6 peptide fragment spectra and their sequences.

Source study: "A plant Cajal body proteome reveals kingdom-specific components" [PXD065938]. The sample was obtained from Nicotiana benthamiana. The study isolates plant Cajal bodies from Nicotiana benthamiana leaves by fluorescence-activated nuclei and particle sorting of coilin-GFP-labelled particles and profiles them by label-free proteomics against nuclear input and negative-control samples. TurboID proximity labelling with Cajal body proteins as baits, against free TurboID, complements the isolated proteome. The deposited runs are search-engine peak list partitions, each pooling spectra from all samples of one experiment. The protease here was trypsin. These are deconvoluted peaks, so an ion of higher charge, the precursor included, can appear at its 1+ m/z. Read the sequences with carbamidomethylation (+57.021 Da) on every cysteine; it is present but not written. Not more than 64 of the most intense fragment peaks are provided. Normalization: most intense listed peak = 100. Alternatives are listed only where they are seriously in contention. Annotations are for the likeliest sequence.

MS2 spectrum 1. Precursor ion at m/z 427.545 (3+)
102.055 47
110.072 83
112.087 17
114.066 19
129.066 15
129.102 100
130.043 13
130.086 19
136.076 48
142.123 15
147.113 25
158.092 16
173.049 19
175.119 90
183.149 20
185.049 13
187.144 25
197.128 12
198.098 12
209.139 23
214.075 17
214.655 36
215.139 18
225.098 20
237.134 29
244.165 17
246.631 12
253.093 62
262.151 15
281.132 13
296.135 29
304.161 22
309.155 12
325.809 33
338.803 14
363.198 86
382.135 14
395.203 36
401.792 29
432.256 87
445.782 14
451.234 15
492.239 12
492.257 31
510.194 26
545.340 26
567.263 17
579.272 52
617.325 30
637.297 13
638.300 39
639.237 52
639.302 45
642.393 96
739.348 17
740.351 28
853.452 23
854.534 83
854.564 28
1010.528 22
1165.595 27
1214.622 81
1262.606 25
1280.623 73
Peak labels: {"y1": 175.119, "y2": 304.161, "y3": 432.256, "y4": 545.340, "y5": 642.393, "y9": 1165.595, "b2": 253.093, "b3": 382.135, "b4": 510.194, "b5": 639.237, "y1-NH3": 158.092, "y8-H2O": 1010.528, "a2": 225.098, "precursor": 1280.623, "E immonium": 102.055, "H immonium": 110.072, "R-NH3 immonium": 112.087}
Assignment: DHEQEPIKER (confidence 99%)
Cleavages seen: 9 of 9 | Order not shown by the fragments: none

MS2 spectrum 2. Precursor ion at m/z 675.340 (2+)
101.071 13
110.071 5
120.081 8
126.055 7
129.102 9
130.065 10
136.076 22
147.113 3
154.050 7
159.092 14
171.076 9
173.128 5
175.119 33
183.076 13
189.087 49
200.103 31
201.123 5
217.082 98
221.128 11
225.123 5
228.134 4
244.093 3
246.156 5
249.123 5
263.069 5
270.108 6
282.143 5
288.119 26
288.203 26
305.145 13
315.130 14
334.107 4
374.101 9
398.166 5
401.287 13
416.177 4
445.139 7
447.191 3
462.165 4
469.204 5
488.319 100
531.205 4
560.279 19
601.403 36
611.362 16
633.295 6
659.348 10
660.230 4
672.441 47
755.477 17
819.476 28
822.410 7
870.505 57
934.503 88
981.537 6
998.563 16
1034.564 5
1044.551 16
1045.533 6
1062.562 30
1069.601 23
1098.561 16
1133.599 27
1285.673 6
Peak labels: {"y1": 175.119, "y2": 288.203, "y3": 401.287, "y4": 488.319, "y5": 601.403, "y6": 672.441, "y7": 819.476, "y8": 934.503, "y9": 1062.562, "y10": 1133.599, "b2": 217.082, "b3": 288.119, "b4": 416.177, "b5": 531.205, "y7-CH4SO": 755.477, "y8-CH4SO": 870.505, "y9-CH4SO": 998.563, "y9-H2O": 1044.551, "y9-NH3": 1045.533, "y10-CH4SO": 1069.601, "b3-H2O": 270.108, "b4-H2O": 398.166, "b6-H2O": 660.230, "a2": 189.087, "internal IS-CO": 173.128, "internal AQ": 200.103, "internal IS": 201.123, "internal QD": 244.093, "internal DM(ox)": 263.069, "internal AQD": 315.130, "internal DM(ox)A": 334.107, "internal DM(ox)AI": 447.191, "internal AQDM(ox)": 462.165, "Q immonium": 101.071}
Assignment: SEAQDM(ox)AISILR (confidence 99%)
Cleavages seen: 10 of 11 | Order not shown by the fragments: S1-E2

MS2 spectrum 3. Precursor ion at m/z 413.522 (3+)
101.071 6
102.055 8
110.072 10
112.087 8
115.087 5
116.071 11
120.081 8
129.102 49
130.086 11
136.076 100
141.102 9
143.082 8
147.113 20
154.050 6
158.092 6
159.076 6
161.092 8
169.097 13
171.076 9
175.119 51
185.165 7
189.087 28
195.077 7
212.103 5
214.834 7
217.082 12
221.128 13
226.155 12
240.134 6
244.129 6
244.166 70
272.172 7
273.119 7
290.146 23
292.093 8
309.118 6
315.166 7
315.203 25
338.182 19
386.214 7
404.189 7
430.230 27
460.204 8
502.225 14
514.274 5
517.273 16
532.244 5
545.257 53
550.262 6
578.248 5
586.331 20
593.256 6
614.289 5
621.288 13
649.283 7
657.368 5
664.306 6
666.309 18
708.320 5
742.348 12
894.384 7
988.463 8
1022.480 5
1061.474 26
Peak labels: {"y1": 147.113, "y2": 244.166, "y3": 315.203, "y4": 430.230, "y5": 545.257, "y6": 708.320, "y8": 894.384, "y9": 1022.480, "b2": 217.082, "b4": 460.204, "y1-H2O": 129.102, "y1-NH3": 130.086, "y2-H2O": 226.155, "a2": 189.087, "internal AP-CO": 141.102, "internal AP": 169.097, "internal KD": 244.129, "internal KDA": 315.166, "E immonium": 102.055, "Y immonium": 136.076}
Assignment: SEKDAYDDAPK (confidence 99%)
Cleavages seen: 9 of 10 | Order not shown by the fragments: S1-E2

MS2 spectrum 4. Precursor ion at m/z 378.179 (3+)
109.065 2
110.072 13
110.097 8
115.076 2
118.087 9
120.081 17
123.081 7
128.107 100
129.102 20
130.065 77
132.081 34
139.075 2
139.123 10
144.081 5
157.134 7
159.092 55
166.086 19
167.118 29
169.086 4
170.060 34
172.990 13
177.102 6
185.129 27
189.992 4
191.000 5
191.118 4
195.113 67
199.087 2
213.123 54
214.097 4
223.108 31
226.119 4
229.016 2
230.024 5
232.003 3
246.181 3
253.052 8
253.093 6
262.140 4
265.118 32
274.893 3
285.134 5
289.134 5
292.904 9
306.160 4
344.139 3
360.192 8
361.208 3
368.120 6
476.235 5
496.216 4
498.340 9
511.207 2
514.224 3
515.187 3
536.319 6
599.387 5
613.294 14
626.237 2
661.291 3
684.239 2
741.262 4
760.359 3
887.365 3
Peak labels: {"y1": 118.087, "y2": 246.181, "y3": 361.208, "y4": 476.235, "y5": 613.294, "y6": 760.359, "H immonium": 110.072, "F immonium": 120.081, "W immonium": 159.092}
Assignment: WWFHDDKV (confidence 90%)
Cleavages seen: 6 of 7 | Order not shown by the fragments: none

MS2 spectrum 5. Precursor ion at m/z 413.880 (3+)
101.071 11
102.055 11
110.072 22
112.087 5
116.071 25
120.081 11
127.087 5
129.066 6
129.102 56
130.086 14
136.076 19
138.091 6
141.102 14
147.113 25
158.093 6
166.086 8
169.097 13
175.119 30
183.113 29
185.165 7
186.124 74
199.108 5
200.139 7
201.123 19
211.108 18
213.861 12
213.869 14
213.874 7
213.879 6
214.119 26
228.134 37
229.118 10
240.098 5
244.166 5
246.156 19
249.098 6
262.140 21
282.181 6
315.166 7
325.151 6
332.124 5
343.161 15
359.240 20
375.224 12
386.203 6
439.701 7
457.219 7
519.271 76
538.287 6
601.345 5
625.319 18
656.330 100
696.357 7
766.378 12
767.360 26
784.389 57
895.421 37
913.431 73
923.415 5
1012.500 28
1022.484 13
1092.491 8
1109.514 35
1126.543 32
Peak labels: {"y1": 175.119, "y2": 246.156, "y3": 359.240, "y4": 519.271, "y5": 656.330, "y6": 784.389, "y7": 913.431, "y7²⁺": 457.219, "y8": 1012.500, "y9": 1126.543, "b2": 228.134, "y1-NH3": 158.093, "y6-NH3": 767.360, "y7-H2O": 895.421, "y9-NH3": 1109.514, "b2-NH3": 211.108, "a2": 200.139, "internal NV-CO": 186.124, "internal VE-CO": 201.123, "internal NV": 214.119, "internal VE": 229.118, "internal NVE-H2O": 325.151, "internal NVE": 343.161, "Q immonium": 101.071, "E immonium": 102.055, "H immonium": 110.072, "R-NH3 immonium": 112.087}
Assignment: INVEQHCLAR (confidence 99%)
Cleavages seen: 9 of 9 | Order not shown by the fragments: none

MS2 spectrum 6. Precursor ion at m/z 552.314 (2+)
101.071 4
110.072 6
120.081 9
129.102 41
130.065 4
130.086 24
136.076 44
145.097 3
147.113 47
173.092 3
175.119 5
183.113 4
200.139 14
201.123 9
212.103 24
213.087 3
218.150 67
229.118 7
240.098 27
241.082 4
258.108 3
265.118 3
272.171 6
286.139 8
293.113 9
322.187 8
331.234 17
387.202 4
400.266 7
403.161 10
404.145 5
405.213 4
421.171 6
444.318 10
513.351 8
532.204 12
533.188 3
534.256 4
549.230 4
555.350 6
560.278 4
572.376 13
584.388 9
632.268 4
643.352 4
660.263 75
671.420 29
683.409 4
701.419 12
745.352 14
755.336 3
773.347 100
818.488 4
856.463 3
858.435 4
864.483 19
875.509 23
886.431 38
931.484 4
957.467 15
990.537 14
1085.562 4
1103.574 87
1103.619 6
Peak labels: {"y1": 175.119, "y2": 272.171, "y3": 400.266, "y4": 513.351, "y5": 584.388, "y6": 671.420, "y7": 818.488, "y8": 875.509, "y9": 990.537, "b2": 229.118, "b3": 286.139, "a2": 201.123, "precursor": 1103.619, "F immonium": 120.081}
Assignment: LDGFSAIKPR (confidence 90%)
Cleavages seen: 9 of 9 | Order not shown by the fragments: none